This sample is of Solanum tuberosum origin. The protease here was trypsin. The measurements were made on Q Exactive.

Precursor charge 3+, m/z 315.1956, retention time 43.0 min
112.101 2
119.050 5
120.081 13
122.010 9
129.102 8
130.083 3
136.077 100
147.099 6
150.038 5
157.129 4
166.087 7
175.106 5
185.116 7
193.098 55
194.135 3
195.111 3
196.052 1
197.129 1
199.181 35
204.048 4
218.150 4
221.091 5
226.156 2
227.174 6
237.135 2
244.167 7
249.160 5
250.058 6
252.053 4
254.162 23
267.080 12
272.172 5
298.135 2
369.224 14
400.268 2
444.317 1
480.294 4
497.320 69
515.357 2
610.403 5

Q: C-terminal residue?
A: Lysine, written K.

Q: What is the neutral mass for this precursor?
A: 942.565 Da, the result of (m/z minus 1.00728) times 3.

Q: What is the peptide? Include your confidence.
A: GYLLPRPK
Confidence: 0.99

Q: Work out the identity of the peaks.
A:
129.102  y1-H2O
136.077  Y immonium
193.098  a2
199.181  LL-CO internal
221.091  b2
226.156  y2-H2O
227.174  LL internal
244.167  y2
249.160  y4^2
254.162  PR internal
400.268  y3
480.294  y4-NH3
497.320  y4
610.403  y5

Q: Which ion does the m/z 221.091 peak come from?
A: The peak at m/z 221.091 is the ion b2, which here means the first 2 residues (GY), charge 1+.

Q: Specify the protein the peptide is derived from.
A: Large ribosomal subunit protein uL4 C-terminal domain-containing protein (KY290_005702, A0ABQ7WEX3), residues 283 to 290 (other genes whose proteins hold it: 2).

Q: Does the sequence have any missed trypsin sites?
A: No site was missed.